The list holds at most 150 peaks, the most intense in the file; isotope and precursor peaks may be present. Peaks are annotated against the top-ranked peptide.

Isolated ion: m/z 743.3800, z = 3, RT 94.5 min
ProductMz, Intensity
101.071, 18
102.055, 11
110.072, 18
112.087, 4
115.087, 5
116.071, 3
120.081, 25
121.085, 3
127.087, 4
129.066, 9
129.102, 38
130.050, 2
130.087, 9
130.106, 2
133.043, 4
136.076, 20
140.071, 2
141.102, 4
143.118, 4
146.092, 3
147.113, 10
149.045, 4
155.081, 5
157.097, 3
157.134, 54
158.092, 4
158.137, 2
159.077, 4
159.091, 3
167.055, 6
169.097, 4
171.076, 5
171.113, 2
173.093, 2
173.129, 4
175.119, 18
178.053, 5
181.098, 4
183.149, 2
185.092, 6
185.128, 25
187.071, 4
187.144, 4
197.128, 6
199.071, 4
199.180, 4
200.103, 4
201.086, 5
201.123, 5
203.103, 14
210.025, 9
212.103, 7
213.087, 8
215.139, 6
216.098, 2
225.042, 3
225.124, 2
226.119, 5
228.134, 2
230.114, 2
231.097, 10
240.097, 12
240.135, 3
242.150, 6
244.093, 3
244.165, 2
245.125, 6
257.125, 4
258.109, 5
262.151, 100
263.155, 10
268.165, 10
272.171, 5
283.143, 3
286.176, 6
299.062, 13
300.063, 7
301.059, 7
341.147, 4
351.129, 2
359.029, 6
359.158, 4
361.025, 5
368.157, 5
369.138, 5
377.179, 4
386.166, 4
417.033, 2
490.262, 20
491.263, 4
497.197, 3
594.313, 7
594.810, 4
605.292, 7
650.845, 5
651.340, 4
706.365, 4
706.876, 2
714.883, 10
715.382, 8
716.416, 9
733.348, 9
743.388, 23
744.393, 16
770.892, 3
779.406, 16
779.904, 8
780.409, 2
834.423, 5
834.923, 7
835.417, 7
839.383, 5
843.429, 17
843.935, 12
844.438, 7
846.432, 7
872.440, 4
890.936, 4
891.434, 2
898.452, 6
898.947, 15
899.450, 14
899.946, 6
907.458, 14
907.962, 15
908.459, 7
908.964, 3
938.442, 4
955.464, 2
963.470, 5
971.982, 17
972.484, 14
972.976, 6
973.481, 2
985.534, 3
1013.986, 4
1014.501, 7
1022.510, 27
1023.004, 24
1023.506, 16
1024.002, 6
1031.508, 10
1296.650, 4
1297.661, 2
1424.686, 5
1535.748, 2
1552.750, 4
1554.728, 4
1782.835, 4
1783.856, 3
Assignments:
imm. Q: 101.071
imm. E: 102.055
imm. R-NH3: 112.087
a2: 157.134
y1-NH3: 158.092
a2 isotope: 158.137
y1: 175.119
b2: 185.128
internal LT-CO: 187.144
internal LT-H2O: 197.128
internal TE-CO: 203.103
internal TE-H2O: 213.087
internal LT: 215.139
internal QD-CO: 216.098
internal EQ-CO: 230.114
internal TE: 231.097
internal EQ-H2O: 240.097
internal QL: 242.150
internal QD: 244.093
y2-NH3: 245.125
internal QQ: 257.125
internal EQ: 258.109
y2: 262.151
y2 isotope: 263.155
b3-H2O: 268.165
b3: 286.176
internal TEQ-H2O: 341.147
internal TEQ: 359.158
internal EQQ-H2O: 368.157
y3: 377.179
internal EQQ: 386.166
y4: 490.262
y4 isotope: 491.263
y10(2+): 594.313
y10(2+) isotope: 594.810
y5: 605.292
y11(2+): 650.845
y12-NH3(2+): 706.365
y12(2+): 714.883
y12(2+) isotope: 715.382
y6: 733.348
y13-NH3(2+): 770.892
y13(2+): 779.406
y13(2+) isotope: 779.904
y13(2+) 2nd isotope: 780.409
y14-H2O(2+): 834.423
y14-NH3(2+): 834.923
y14(2+): 843.429
y14(2+) isotope: 843.935
y14(2+) 2nd isotope: 844.438
y7: 846.432
y15-H2O(2+): 898.452
y15-NH3(2+): 898.947
y15-NH3(2+) isotope: 899.450
y15-NH3(2+) 2nd isotope: 899.946
y15(2+): 907.458
y15(2+) isotope: 907.962
y15(2+) 2nd isotope: 908.459
y15(2+) 3rd isotope: 908.964
y16-NH3(2+): 963.470
y16(2+): 971.982
y16(2+) isotope: 972.484
y17-NH3(2+): 1013.986
y9-NH3: 1014.501
y17(2+): 1022.510
y17(2+) isotope: 1023.004
y17(2+) 2nd isotope: 1023.506
y17(2+) 3rd isotope: 1024.002
y9: 1031.508
Top candidate: ALTEQQEQLRGQLQDLDSR
Confidence in the match: very high, 99%
Modified residues: none
Formula: C91H154N30O35
Mass error: -0.5 ppm
Protein match: RAS protein activator like-3 (RASAL3, Q86YV0)
Location: 921-939
Protein's organism: Homo sapiens
Precursor neutral mass: 2227.118 Da

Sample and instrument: The sample was taken from Homo sapiens. Conditions of this sample: material: peripheral blood mononuclear cells; treatment: inflammatory stimulation plus dexamethasone; extract: cytoplasmic proteins. The sample was digested using trypsin. Ions fragmented via HCD.